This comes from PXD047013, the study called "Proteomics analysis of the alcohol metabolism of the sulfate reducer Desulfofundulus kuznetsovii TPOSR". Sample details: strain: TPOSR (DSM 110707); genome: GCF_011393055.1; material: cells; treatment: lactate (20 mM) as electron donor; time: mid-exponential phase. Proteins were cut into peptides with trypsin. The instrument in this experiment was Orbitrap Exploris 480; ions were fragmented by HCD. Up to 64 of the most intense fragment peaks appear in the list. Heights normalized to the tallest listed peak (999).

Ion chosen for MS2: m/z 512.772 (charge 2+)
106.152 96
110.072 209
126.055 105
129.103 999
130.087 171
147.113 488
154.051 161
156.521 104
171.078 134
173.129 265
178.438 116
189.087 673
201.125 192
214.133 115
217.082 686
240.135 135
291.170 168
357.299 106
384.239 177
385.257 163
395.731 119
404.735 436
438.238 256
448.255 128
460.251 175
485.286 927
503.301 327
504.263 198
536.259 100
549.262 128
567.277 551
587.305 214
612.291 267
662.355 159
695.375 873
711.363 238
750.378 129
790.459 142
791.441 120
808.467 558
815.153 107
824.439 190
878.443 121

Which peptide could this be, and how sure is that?
SEIKEYQK - near certain

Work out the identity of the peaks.
y(1) 147.113; y(3) 438.238; y(4) 567.277; y(5) 695.375; y(6) 808.467; y(6)++ 404.735; b(2) 217.082; b(5) 587.305; b(6) 750.378; y(1)-H2O 129.103; y(1)-NH3 130.087; y(4)-H2O 549.262; y(6)-H2O 790.459; y(6)-NH3 791.441; y(6)-H2O++ 395.731; y(7)-H2O++ 460.251; a(2) 189.087; precursor-NH3++ 504.263

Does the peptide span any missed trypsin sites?
1: after K4.

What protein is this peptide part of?
Uncharacterized protein (SAMN02745219_03102, A0A1M6LBD4, Desulfofundulus thermosubterraneus), residues 9 to 16.